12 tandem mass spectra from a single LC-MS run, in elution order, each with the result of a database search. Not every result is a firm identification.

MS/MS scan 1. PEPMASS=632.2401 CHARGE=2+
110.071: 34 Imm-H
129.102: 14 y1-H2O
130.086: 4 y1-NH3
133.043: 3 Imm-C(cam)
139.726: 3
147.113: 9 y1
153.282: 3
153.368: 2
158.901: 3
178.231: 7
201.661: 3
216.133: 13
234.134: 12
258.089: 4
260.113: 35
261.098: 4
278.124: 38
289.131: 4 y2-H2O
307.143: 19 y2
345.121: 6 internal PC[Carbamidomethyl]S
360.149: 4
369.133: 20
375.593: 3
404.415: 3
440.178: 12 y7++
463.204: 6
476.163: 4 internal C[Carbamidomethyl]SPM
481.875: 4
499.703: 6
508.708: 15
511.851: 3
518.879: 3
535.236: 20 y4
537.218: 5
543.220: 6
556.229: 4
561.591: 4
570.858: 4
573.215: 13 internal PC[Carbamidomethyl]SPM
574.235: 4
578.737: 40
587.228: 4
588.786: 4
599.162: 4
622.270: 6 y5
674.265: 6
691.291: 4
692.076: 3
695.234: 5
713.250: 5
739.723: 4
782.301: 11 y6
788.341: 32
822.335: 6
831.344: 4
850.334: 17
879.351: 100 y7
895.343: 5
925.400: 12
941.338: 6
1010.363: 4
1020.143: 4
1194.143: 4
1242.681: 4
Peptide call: AC[Carbamidomethyl]H[Oxidation]PC[Carbamidomethyl]SPMC[Carbamidomethyl]K [55%]; else AC[Carbamidomethyl]HP[Oxidation]C[Carbamidomethyl]SPMC[Carbamidomethyl]K [10%]
Observed mass: 1262.466 Da

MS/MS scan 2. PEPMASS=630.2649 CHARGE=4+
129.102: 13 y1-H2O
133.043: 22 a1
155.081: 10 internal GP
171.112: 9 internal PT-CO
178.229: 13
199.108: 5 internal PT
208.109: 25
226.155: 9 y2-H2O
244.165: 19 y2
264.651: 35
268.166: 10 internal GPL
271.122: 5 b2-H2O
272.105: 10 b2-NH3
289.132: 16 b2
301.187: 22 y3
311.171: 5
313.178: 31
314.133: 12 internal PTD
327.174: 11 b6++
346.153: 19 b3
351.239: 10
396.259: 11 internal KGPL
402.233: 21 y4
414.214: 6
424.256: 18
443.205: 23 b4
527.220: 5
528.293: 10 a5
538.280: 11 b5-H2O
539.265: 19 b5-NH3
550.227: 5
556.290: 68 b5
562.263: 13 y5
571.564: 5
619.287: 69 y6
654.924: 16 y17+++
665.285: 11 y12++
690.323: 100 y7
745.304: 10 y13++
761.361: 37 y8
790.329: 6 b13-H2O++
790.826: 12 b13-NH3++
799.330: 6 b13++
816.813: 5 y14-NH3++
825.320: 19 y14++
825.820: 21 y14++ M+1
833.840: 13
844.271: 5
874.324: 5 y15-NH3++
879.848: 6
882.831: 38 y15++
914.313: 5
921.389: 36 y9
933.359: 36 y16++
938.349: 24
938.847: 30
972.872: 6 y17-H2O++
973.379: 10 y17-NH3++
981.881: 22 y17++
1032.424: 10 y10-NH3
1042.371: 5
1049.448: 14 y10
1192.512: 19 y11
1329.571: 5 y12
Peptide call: C[Carbamidomethyl]KGPLPTDC[Carbamidomethyl]C[Carbamidomethyl]HE[Methyl]QC[Carbamidomethyl]AAGC[Carbamidomethyl]TGPK [90%]
Observed mass: 2517.030 Da; Residues the ladder does not order: C1-K2, P21-K22

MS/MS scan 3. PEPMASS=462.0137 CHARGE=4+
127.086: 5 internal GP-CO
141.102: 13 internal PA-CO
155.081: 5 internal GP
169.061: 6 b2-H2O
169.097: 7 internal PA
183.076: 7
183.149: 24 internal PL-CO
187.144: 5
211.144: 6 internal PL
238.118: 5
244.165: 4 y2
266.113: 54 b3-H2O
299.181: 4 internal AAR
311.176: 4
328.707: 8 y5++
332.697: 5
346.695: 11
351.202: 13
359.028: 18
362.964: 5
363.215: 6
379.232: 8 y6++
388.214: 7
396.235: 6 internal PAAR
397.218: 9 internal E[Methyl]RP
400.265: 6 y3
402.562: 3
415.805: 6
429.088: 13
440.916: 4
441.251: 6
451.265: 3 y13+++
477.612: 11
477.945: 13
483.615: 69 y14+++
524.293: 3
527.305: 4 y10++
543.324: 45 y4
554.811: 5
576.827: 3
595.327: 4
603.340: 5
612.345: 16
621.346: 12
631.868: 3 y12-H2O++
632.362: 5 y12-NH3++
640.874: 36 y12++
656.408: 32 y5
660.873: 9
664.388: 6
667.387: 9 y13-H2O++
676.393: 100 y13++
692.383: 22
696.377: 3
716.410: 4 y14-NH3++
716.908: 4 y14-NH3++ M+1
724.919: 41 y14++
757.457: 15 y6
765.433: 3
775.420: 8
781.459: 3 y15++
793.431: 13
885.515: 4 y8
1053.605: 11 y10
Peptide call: EGPLPAARPAGATLE[Methyl]RPK [90%]
Observed mass: 1844.026 Da; Residues the ladder does not order: E1-P3, A7-R8, P9-A10, G11-A12, P17-K18

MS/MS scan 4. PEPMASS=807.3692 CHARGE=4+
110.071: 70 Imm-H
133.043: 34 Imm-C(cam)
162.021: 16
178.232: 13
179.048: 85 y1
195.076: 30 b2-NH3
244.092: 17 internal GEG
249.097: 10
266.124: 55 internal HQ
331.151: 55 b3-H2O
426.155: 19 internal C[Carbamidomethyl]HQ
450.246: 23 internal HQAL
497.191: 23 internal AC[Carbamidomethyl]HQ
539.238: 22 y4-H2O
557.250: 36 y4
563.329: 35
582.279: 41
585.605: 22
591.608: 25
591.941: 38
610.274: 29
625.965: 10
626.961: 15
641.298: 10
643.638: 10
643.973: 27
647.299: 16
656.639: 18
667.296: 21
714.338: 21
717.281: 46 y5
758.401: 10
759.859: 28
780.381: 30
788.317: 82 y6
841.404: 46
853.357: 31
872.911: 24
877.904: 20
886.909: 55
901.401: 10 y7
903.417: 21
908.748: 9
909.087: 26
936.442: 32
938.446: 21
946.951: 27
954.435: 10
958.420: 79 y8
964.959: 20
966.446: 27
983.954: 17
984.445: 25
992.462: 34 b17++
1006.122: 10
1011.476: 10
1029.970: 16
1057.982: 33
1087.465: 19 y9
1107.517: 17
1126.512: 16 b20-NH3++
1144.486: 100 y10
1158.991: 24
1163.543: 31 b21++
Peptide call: NPHQALLHTANRPEDEC[Carbamidomethyl]VGEGLAC[Carbamidomethyl]HQLC[Carbamidomethyl] [90%]
Observed mass: 3225.448 Da; Specificity: one end was not made by the enzyme; Residues the ladder does not order: N1-C17, H25-L27

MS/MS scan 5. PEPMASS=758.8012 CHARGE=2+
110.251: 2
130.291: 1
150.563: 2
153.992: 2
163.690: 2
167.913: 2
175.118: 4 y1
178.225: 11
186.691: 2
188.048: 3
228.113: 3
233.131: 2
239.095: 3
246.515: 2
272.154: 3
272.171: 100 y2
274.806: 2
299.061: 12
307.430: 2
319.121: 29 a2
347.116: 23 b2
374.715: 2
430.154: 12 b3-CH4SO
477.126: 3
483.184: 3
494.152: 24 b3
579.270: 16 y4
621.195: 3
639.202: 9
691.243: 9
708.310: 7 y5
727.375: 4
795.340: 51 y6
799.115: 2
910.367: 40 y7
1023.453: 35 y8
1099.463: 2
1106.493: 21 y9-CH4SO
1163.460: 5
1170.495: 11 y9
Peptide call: C[Carbamidomethyl]WM[Oxidation]IDSEC[Trioxidation]RPR [85%]
Observed mass: 1515.588 Da; Residues the ladder does not order: C1-W2, C8-R9

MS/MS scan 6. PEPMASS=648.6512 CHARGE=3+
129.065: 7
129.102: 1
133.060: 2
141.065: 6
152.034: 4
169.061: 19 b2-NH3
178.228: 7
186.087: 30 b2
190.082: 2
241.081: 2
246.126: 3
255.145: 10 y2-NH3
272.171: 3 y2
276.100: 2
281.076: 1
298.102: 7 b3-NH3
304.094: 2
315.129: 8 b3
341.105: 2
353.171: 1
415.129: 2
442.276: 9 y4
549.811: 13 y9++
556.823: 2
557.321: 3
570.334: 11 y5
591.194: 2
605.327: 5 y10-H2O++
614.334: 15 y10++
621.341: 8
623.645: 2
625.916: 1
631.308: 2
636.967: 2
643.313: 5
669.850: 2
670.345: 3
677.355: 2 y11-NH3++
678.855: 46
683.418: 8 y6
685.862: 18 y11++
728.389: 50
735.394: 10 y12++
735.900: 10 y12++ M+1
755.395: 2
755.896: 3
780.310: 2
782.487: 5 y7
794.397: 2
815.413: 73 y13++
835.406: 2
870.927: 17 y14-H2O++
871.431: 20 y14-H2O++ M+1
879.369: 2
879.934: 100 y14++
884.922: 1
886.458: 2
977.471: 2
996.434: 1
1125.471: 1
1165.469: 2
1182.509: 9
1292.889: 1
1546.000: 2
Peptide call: GQEC[Carbamidomethyl]VE[Methyl]EC[Carbamidomethyl]RVLQGLPR [50%]; else GQEC[Carbamidomethyl]VEE[Methyl]C[Carbamidomethyl]RVLQGLPR [35%]
Observed mass: 1942.932 Da

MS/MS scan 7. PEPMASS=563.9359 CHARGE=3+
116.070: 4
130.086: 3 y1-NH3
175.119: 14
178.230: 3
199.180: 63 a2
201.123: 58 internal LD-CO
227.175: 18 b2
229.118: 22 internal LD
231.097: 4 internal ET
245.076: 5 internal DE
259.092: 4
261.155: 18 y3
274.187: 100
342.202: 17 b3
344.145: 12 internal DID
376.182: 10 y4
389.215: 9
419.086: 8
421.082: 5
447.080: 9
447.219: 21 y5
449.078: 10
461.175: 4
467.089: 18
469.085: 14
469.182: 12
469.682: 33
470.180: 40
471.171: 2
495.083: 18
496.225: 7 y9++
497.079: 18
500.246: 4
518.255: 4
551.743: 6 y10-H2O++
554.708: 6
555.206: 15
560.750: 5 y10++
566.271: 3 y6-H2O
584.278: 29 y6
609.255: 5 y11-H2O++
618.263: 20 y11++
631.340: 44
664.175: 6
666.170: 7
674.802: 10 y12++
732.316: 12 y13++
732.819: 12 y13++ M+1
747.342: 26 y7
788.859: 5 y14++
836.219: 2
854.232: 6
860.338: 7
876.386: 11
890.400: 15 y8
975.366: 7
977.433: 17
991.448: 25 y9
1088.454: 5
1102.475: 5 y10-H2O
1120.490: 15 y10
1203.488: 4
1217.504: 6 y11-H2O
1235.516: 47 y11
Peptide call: LLDIDETE[Methyl]YHADGGK [85%]
Observed mass: 1688.786 Da; Residues the ladder does not order: G13-K15

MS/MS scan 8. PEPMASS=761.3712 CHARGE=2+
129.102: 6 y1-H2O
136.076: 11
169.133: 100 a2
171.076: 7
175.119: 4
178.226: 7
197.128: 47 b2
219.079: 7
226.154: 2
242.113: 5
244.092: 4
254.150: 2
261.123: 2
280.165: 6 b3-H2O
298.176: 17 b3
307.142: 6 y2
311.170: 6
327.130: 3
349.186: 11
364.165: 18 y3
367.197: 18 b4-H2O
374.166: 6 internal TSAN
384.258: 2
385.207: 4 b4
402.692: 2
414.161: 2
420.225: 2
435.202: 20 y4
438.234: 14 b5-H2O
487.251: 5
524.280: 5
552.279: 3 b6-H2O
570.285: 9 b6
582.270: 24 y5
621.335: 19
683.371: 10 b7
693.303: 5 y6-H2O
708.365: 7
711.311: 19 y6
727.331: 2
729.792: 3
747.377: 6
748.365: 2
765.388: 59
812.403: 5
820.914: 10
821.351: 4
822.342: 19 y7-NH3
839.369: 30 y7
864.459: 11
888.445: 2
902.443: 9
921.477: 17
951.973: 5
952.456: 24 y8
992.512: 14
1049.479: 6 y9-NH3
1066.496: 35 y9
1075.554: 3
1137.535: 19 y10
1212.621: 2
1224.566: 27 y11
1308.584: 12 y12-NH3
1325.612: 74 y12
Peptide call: [Delta:H(2)C(2)]-AVTSANIQEFAGC[Carbamidomethyl]K [85%]
Observed mass: 1520.728 Da; Residues the ladder does not order: A1-V2, C13-K14

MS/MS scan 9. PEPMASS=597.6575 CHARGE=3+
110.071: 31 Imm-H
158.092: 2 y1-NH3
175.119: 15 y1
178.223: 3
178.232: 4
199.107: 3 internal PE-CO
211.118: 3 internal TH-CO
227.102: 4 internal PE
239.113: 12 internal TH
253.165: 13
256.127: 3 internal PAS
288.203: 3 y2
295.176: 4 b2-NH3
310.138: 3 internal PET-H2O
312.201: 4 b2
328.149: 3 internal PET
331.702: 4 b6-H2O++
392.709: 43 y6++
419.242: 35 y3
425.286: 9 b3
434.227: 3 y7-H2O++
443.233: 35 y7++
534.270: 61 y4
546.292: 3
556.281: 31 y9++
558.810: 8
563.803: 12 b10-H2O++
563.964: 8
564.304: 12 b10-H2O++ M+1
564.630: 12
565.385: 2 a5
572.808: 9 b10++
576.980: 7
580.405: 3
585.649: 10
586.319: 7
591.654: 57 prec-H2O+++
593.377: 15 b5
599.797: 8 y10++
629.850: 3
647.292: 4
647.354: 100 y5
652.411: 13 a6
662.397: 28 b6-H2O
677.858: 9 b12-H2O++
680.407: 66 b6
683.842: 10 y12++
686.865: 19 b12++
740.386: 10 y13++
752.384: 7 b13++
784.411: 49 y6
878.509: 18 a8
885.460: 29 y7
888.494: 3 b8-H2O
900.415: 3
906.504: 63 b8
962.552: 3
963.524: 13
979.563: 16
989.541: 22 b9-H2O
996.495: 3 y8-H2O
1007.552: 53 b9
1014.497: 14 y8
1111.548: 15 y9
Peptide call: [Acetyl]-LRLPASPETHLDMLR [80%]
Observed mass: 1789.951 Da

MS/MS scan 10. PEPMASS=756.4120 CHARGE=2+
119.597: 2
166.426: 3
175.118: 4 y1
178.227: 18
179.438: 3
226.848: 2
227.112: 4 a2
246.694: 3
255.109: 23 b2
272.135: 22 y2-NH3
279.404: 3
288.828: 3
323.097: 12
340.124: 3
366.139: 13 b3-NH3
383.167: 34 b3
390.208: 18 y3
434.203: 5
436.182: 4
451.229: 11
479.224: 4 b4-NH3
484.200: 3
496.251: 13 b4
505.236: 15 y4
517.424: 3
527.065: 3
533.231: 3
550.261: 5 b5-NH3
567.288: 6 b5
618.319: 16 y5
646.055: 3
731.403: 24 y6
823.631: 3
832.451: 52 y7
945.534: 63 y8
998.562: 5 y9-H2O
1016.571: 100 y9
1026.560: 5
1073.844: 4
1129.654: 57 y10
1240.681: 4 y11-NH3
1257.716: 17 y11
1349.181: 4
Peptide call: [Delta:H(2)C(2)]-NNQLALTLIDTNR [70%]
Observed mass: 1510.809 Da

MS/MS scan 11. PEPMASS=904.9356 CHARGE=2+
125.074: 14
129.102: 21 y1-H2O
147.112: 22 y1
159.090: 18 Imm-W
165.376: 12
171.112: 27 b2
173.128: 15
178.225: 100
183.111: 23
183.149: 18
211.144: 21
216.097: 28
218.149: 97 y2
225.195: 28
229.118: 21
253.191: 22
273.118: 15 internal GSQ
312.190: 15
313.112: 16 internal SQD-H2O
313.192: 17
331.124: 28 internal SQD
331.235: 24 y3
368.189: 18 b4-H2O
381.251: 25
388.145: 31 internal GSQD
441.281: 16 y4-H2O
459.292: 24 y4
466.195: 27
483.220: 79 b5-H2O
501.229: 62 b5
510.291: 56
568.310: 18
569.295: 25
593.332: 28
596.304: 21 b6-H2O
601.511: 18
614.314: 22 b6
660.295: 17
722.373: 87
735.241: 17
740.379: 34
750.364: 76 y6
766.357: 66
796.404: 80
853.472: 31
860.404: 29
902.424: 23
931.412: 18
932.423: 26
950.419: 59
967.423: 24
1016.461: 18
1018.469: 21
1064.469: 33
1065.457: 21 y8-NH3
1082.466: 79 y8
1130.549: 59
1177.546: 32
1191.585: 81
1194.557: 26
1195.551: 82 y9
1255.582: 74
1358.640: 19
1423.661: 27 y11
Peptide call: LGSQDLLNW[Dioxidation]C[Carbamidomethyl]MQIAK [85%]
Observed mass: 1807.857 Da; Residues the ladder does not order: L1-G2, S3-Q4, N8-W9, C10-M11

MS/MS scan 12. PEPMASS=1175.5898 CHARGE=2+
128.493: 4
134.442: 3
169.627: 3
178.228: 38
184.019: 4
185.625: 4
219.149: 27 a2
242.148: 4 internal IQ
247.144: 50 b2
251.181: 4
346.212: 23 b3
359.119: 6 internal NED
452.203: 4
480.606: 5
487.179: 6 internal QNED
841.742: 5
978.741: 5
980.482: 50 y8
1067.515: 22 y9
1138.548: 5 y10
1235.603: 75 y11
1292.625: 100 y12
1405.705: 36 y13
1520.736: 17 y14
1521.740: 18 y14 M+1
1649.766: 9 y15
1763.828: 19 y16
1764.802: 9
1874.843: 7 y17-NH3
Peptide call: FVVIQNEDLGPASPLDST[Dehydrated]FYR [30%]; else FVVIQNEDLGPASPLD[Dehydrated]STFYR [30%]; else FVVIQNEDLGPASPLDS[Dehydrated]TFYR [25%]
Observed mass: 2349.165 Da

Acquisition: Sample organism: Homo sapiens. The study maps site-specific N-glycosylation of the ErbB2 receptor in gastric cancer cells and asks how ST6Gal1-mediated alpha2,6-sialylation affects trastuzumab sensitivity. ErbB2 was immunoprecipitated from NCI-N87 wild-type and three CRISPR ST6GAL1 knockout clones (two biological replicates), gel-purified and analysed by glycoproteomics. Conditions of this sample: material: ErbB2 immunoprecipitate, gel band. The protease here was trypsin. The measurements used Orbitrap Fusion as the mass spectrometer and HCD for fragmentation.